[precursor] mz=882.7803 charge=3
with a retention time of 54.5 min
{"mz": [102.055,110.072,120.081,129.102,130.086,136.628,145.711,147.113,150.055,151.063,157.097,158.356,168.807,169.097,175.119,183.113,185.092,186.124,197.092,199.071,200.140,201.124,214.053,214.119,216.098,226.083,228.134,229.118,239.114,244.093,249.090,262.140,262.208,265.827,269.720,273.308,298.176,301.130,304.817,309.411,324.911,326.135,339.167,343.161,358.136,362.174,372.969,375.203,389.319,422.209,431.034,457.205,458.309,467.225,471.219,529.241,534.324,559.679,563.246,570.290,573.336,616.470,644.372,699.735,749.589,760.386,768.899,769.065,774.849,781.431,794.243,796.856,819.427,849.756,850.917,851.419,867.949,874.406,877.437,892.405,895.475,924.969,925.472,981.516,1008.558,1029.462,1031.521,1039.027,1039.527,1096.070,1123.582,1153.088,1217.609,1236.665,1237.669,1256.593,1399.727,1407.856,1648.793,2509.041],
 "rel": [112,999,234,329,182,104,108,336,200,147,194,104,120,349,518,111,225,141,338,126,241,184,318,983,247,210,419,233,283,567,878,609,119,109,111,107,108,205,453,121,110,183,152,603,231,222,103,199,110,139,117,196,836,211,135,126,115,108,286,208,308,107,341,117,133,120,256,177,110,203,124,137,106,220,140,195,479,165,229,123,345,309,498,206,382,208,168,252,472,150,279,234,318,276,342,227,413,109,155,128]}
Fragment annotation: 110.072 imm(H); 214.119 b2+; 458.309 y4+; 343.161 b3+; 175.119 y1+; 925.472 y16++ iso1; 867.949 y15++; 1039.527 y18++ iso1; 1399.727 y12+; 1008.558 y9+; 895.475 y8+; 1237.669 y11+ iso1; 644.372 y6+; 197.092 b2-NH3+; 924.969 y16++; 573.336 y5+; 1123.582 y10+; 1236.665 y11+; 768.899 y13++; 1039.027 y18++; 358.136 int NEN; 849.756 y22+++; 570.290 b5+; 981.516 y17++; 781.431 y7+; 457.205 b4+; 326.135 b3-NH3+; 186.124 a2+; 471.219 int NENL; 529.241 int HYLD; 760.386 y13-NH3++; 102.055 imm(E); 819.427 y14++
Top candidate: VNENLDINPTHYLDINHADIVAR - 99%
Modified residues: none
Elemental formula: C115H180N34O38
Calculated mass: 2645.3198 Da
Mass error: -0.3 ppm
Cleavages seen: 20 of 22
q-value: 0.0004
Taxon: Escherichia coli
Measured neutral mass: 2645.319 Da

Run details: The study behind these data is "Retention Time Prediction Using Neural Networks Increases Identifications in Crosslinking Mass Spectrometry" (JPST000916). Origin (species): Escherichia coli. Experimental condition: strain: K-12 BW25113; material: cell lysate (soluble high molecular weight proteome); treatment: crosslinked with disuccinimidyl suberate; extract: SEC fractions pooled, SCX and hSAX fractionation; fraction: SCX 18, hSAX 10. Digestion of the proteins employed trypsin. The experiment used Q Exactive as its mass spectrometer.